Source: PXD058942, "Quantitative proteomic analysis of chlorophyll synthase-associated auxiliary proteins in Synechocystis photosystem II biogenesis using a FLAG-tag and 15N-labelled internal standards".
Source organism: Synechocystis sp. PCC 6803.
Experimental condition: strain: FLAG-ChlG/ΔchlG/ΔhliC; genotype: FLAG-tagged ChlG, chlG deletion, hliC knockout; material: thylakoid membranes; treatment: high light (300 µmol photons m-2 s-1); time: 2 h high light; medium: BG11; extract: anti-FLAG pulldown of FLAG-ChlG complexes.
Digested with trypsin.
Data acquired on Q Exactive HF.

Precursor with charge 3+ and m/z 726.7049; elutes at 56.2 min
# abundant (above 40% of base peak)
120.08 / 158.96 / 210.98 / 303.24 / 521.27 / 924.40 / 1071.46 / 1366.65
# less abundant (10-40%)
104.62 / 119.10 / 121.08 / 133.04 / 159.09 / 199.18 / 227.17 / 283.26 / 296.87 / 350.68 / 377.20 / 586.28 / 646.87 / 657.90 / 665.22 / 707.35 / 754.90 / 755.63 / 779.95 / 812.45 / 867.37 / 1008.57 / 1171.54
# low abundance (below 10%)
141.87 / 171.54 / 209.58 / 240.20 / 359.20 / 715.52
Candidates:
1. LIDQDKVPVVFGC(cam)WTSASR (confidence 90%)
Elemental formula: C97H152N26O29S; Monoisotopic mass: 2177.0939 Da; Precursor mass error: -0.5 ppm; Intensity explained: 51%; Bonds covered: 8 of 18; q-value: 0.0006; Order not fixed by the main ion series: D3-V7, P8-V9, T15-R19
Ions assigned:
F immonium 120.08
C(cam) immonium 133.04
W immonium 159.09
a2 199.18
b2 227.17
y5 521.27
y6 707.35
b7 812.45
y7 867.37
y8 924.40
b9 1008.57
y9 1071.46
y12 1366.65